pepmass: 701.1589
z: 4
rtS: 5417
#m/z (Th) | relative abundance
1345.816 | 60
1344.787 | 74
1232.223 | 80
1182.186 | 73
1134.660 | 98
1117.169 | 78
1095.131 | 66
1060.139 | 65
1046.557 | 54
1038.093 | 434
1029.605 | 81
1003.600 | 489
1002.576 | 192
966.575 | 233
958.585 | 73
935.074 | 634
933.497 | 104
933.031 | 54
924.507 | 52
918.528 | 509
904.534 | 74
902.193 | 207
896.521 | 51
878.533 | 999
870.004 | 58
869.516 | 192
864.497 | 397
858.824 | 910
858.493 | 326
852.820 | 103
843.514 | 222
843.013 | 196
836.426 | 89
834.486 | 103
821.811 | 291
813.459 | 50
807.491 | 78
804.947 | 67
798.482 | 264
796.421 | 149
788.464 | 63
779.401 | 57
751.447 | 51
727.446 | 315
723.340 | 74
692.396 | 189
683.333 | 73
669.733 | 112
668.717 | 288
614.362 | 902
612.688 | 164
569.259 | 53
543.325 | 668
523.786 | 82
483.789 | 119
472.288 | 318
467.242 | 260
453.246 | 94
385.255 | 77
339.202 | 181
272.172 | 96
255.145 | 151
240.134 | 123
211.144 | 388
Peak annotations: y2 = 272.172, y3 = 385.255, y4 = 472.288, y5 = 543.325, y6 = 614.362, y7 = 727.446, y8 = 798.482, y9 = 869.516, y10 = 966.575, y10²⁺ = 483.789, y12 = 1134.660, y14 = 1344.787, y16²⁺ = 807.491, y17²⁺ = 843.013, y18²⁺ = 878.533, y19²⁺ = 935.074, y20²⁺ = 1003.600, y21²⁺ = 1060.139, y22²⁺ = 1117.169, y24²⁺ = 1232.223, y24³⁺ = 821.811, y25³⁺ = 864.497, y26³⁺ = 902.193, b2 = 211.144, b3 = 339.202, b6 = 683.333, b7 = 796.421, b8²⁺ = 467.242, b9 = 1046.557, b9²⁺ = 523.786, b15²⁺ = 834.486, b17²⁺ = 918.528, b17³⁺ = 612.688, b19²⁺ = 1002.576, b19³⁺ = 668.717, b20²⁺ = 1038.093, b20³⁺ = 692.396, y2-NH3 = 255.145, internal-APA = 240.134, y17²⁺ 13C = 843.514
Proposed peptides:
1. PIQTENLHIAALRPLPAPAALAASLPR: 99%
Monoisotopic mass: 2800.6076 Da
Explained intensity: 79%
Bond coverage: 21 of 26
Organism: Paracoccus denitrificans
Precursor neutral mass: 2800.606 Da
Stretches of unproven order: T4-E5, L12-R13, P14-L15, P16-A17, P26-R27

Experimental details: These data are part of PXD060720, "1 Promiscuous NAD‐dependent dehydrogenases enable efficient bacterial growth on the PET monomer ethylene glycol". The sample derives from Paracoccus denitrificans SD1. Sample details: material: cells. Proteins were digested with trypsin. Spectra were recorded on Orbitrap Exploris 480 using HCD fragmentation.